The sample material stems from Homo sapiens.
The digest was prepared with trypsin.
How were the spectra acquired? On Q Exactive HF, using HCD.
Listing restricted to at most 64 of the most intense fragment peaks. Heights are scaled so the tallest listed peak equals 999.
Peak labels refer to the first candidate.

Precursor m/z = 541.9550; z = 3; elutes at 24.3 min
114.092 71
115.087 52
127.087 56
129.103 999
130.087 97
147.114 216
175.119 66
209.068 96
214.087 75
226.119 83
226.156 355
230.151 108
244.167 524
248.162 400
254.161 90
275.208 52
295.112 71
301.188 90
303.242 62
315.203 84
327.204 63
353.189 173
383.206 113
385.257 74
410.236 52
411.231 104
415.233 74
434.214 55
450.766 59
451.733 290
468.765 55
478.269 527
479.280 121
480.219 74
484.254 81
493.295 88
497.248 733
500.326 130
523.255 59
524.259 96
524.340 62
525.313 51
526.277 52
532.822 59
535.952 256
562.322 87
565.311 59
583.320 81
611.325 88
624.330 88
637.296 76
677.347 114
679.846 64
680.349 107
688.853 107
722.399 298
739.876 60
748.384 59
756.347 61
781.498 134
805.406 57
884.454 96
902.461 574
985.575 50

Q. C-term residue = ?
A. That is lysine (K).

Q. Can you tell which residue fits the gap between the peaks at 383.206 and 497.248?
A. The residue mass of asparagine (N) is 114.043, which matches the gap of 114.042.

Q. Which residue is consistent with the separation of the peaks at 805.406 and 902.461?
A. gap=97.055; residue=proline (P); residue mass=97.053

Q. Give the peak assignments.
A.
147.114	y1 +K
248.162	y2 +T
562.322	y5 +GKE
677.347	y6 +D
805.406	y7 +Q
902.461	y8 +P
451.733	y8²⁺
254.161	b2 +RP
383.206	b3 +E
497.248	b4 +N
722.399	b6 +PK
624.330	b11²⁺
688.853	b12²⁺ +E
129.103	y1-H2O
130.087	y1-NH3
230.151	y2-H2O
884.454	y8-H2O
480.219	b4-NH3
353.189	b6-NH3²⁺
523.255	b9-NH3²⁺
679.846	b12-H2O²⁺
535.952	precursor-H2O³⁺
226.119	internal PQ
226.156	internal PK
680.349	b12-H2O²⁺ isotope

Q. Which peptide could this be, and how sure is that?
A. RPENPKPQDGKETK
Probability correct: 99%

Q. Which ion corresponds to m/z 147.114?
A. The ion y1 gives the peak at m/z 147.114; it corresponds to the last residue (K), charge 1+.

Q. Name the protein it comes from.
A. Y-box-binding protein 1 (YBX1, P67809), residues 291 to 304.

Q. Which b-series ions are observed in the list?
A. b2, b3, b4, b6, b11 and b12.

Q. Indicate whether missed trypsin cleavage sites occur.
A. Cleavage was missed after K11, for a total of 1.